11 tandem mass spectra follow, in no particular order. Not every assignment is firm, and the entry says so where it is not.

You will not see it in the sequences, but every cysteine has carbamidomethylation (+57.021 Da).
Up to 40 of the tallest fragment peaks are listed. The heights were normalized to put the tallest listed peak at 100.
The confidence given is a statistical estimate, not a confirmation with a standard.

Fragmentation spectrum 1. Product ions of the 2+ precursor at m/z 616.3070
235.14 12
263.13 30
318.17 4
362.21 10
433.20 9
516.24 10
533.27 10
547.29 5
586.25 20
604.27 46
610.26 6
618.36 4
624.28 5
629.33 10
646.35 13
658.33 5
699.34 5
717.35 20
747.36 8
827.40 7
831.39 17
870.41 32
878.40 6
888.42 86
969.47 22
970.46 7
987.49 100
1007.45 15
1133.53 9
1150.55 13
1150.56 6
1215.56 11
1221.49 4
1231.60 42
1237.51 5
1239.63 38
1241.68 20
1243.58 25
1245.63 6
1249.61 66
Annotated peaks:
| m/z | ion |
|---|---|
| 318.17 | y3 +GNK |
| 586.25 | y6 +GN(-17.03)N |
| 699.34 | y7 +L |
| 870.41 | y9 +GN |
| 969.47 | y10 +V |
| 362.21 | b3 +VYV |
| 533.27 | b5 +GN |
| 646.35 | b6 +L |
| 516.24 | b5-NH3 |
| 629.33 | b6-NH3 |
| 618.36 | a6 |
| 1231.60 | parent |
ID: VYVGNLGN(-17.03)NGNK
How sure: 0.20
Lower-ranked matches: VYVGNLGNN(-17.03)GNK (0.20)

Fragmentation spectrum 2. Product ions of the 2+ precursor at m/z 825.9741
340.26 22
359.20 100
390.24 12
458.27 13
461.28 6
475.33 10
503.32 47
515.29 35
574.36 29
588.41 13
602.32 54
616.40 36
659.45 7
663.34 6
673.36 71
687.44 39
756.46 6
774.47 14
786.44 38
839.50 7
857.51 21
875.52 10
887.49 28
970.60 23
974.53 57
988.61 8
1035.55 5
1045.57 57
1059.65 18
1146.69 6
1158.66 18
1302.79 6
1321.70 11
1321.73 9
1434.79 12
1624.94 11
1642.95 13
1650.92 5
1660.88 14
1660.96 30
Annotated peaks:
| m/z | ion |
|---|---|
| 663.34 | y7 |
| 1035.55 | y11 |
| 340.26 | b3 +LLI |
| 503.32 | b4 +Y |
| 616.40 | b5 +L |
| 687.44 | b6 +A |
| 774.47 | b7 +S |
| 875.52 | b8 +T |
| 988.61 | b9 +L |
| 1059.65 | b10 +A |
| 1146.69 | b11 +S |
| 756.46 | b7-H2O |
| 857.51 | b8-H2O |
| 970.60 | b9-H2O |
| 475.33 | a4 |
| 588.41 | a5 |
| 659.45 | a6 |
| 390.24 | int. LIY |
| 461.28 | int. IYLA |
ID: LLIYLASTLASGVSSR
How sure: 0.75

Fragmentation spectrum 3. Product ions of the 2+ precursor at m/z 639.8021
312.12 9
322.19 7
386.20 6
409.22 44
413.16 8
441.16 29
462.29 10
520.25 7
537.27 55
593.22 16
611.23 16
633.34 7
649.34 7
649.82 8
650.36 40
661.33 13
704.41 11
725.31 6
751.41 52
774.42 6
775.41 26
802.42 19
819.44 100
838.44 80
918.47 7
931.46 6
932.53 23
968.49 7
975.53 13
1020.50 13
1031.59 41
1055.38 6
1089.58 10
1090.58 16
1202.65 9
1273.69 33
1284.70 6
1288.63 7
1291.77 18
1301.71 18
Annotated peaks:
| m/z | ion |
|---|---|
| 322.19 | y2 +FR |
| 409.22 | y3 +S |
| 537.27 | y4 +Q |
| 650.36 | y5 +L |
| 751.41 | y6 +T |
| 838.44 | y7 +S |
| 1020.50 | y9 +AE(-18.01) |
| 441.16 | b4 |
| 520.25 | y4-NH3 |
| 633.34 | y5-NH3 |
| 931.46 | y8-H2O |
| 312.12 | b3-H2O |
| 611.23 | b6-H2O |
| 413.16 | a4 |
ID: EEAE(-18.01)STLQSFR
How sure: 0.85
Modified residues: dehydration on E4
Theoretical neutral mass: 1277.5888 Da
Species: Mus musculus

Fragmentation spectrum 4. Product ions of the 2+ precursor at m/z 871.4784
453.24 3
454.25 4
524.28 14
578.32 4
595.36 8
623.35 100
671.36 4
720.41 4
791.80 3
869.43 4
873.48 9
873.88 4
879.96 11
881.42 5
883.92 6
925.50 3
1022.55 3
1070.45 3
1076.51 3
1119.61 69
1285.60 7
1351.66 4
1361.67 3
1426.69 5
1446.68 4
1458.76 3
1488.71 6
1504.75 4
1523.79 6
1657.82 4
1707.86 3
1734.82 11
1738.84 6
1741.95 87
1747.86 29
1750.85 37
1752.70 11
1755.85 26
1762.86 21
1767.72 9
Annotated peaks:
| m/z | ion |
|---|---|
| 925.50 | y9 |
| 1022.55 | y10 +P |
| 1119.61 | y11 +P |
| 453.24 | b5 |
| 524.28 | b6 +A |
| 623.35 | b7 +V |
| 720.41 | b8 +P |
| 454.25 | y9-H2O++ |
| 595.36 | a7 |
| 1741.95 | parent |
ID: AGPVQAVPPPPPVATESK
How sure: 0.85
Modified residues: none
Theoretical neutral mass: 1740.9410 Da

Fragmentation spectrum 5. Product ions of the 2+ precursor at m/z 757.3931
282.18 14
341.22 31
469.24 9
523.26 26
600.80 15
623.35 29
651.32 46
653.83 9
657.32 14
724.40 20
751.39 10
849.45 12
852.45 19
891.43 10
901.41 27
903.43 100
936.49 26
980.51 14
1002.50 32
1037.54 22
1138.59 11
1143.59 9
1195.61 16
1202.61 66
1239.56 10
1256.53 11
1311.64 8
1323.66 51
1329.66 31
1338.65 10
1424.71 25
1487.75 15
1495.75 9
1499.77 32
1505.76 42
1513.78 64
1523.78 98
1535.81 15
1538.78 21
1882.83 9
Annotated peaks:
| m/z | ion |
|---|---|
| 341.22 | y3 +PPK |
| 623.35 | y6 +PGQ |
| 724.40 | y7 +T |
| 852.45 | y8 +Q |
| 980.51 | y9 +Q |
| 891.43 | b7 |
| 1513.78 | parent |
ID: LSWFQQTPGQPPK
How sure: 0.40

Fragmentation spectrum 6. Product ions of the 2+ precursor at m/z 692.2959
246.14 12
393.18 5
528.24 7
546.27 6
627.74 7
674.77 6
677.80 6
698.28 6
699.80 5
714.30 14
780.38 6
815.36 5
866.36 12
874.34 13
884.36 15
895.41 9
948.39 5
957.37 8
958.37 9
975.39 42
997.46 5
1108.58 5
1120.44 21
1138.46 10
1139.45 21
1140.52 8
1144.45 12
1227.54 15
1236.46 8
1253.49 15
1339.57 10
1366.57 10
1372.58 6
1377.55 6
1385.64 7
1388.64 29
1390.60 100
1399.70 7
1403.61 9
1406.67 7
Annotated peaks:
| m/z | ion |
|---|---|
| 528.24 | b5 |
| 714.30 | b7 +AD |
| 874.34 | b8 +C |
| 975.39 | b9 +T |
| 1138.46 | b10 +Y |
| 957.37 | b9-H2O |
| 958.37 | b9-NH3 |
| 1120.44 | b10-H2O |
ID: TPQNSADCTYNL
How sure: 0.85
Modified residues: only the fixed ones
Theoretical neutral mass: 1382.5772 Da

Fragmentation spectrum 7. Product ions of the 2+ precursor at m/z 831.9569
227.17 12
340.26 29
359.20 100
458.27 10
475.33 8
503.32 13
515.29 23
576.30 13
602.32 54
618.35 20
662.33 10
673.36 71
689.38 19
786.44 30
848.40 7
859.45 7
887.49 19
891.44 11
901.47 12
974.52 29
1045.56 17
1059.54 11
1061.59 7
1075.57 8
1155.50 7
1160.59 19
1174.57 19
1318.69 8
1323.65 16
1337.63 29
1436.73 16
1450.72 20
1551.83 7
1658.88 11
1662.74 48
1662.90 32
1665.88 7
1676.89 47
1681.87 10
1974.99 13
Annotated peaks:
| m/z | ion |
|---|---|
| 359.20 | y3 +PSR |
| 458.27 | y4 +V |
| 515.29 | y5 +G |
| 602.32 | y6 +S |
| 673.36 | y7 +A |
| 786.44 | y8 +L |
| 901.47 | y9 +D |
| 1059.54 | y11 +AS |
| 1160.59 | y12 +T |
| 1323.65 | y13 +Y |
| 662.33 | y13++ |
| 1436.73 | y14 +I |
| 227.17 | b2 +LL |
| 340.26 | b3 +I |
| 503.32 | b4 +Y |
| 1061.59 | b10 |
| 859.45 | b8-H2O |
| 475.33 | a4 |
| 1662.90 | parent |
ID: LLIYTASDLASGVPSR
How sure: 0.75

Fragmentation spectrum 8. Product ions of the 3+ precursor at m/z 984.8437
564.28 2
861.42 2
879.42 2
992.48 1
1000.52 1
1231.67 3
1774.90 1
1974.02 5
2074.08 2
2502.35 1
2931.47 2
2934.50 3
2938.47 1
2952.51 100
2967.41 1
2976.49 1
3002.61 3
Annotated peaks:
| m/z | ion |
|---|---|
| 564.28 | y4 |
| 879.42 | y7 +DSI |
| 861.42 | y14++ |
| 1231.67 | b11 |
| 1774.90 | b15 |
| 2074.08 | b18 +SIV |
| 2952.51 | parent |
ID: IPTAKPELFAYPLDW(+31.99)SIVDSILM(+15.99)ER
How sure: 0.35

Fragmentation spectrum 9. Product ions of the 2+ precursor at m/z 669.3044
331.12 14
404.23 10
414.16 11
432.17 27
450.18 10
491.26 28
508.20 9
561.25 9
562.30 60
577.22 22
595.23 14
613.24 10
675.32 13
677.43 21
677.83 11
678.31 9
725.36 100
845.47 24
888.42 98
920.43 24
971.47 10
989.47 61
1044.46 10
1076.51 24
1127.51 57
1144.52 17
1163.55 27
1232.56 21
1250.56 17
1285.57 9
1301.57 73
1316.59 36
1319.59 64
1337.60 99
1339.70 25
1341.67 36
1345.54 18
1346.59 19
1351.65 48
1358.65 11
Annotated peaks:
| m/z | ion |
|---|---|
| 404.23 | y3 +WAK |
| 491.26 | y4 +S |
| 562.30 | y5 +A |
| 725.36 | y6 +Y |
| 888.42 | y7 +Y |
| 989.47 | y8 +T |
| 1076.51 | y9 +S |
| 1163.55 | y10 +S |
| 1250.56 | y11 +S |
| 450.18 | b5 |
| 613.24 | b6 +Y |
| 971.47 | y8-H2O |
| 1232.56 | y11-H2O |
| 331.12 | b4-H2O |
| 432.17 | b5-H2O |
| 595.23 | b6-H2O |
| 1337.60 | parent |
ID: SSSSTYYASWAK
How sure: 0.75

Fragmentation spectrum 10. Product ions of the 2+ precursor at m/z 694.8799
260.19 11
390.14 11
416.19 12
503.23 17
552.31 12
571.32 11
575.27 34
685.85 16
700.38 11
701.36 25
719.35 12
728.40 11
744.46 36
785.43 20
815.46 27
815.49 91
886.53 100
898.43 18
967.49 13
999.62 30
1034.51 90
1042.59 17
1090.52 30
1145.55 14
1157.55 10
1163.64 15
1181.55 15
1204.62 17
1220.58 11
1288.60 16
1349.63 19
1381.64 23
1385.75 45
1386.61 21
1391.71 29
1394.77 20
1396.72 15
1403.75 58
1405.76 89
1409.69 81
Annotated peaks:
| m/z | ion |
|---|---|
| 260.19 | y2 +LK |
| 744.46 | y7 |
| 815.49 | y8 +A |
| 886.53 | y9 +A |
| 999.62 | y10 +L |
| 390.14 | b4 |
| 503.23 | b5 +L |
| 571.32 | y11-H2O++ |
| 416.19 | int. AACL |
ID: SAACLAAGNTLVLK
How sure: 0.90
Modified residues: only the fixed ones
Theoretical neutral mass: 1387.7493 Da
Species: Mus musculus

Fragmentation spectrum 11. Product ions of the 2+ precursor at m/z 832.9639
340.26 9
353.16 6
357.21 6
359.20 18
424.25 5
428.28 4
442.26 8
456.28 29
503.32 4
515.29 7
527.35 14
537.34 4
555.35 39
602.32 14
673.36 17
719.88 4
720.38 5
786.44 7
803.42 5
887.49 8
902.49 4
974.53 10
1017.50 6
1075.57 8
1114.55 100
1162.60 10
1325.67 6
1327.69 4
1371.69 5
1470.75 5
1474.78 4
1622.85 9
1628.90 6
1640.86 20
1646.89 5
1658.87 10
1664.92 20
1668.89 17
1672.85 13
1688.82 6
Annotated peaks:
| m/z | ion |
|---|---|
| 359.20 | y3 +PSR |
| 515.29 | y5 +GV |
| 602.32 | y6 +S |
| 673.36 | y7 +A |
| 786.44 | y8 +L |
| 887.49 | y9 +T |
| 974.53 | y10 +S |
| 1075.57 | y11 +T |
| 1162.60 | y12 +S |
| 1325.67 | y13 +Y |
| 719.88 | y14++ +I |
| 340.26 | b3 +LLI |
| 503.32 | b4 +Y |
| 1664.92 | parent |
| 720.38 | y14++ iso1 |
ID: LLIYSTSTLASGVPSR
How sure: 0.75

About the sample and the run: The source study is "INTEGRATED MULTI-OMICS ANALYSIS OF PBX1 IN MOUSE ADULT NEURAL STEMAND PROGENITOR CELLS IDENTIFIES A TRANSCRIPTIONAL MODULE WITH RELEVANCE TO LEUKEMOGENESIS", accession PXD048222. The sample was sourced from Mus musculus. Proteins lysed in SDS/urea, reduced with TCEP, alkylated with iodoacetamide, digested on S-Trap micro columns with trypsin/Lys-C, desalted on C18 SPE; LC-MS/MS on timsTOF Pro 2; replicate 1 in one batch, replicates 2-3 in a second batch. Protease: trypsin. Run on timsTOF Pro 2. Note that fragments of known charge are reported as if singly charged.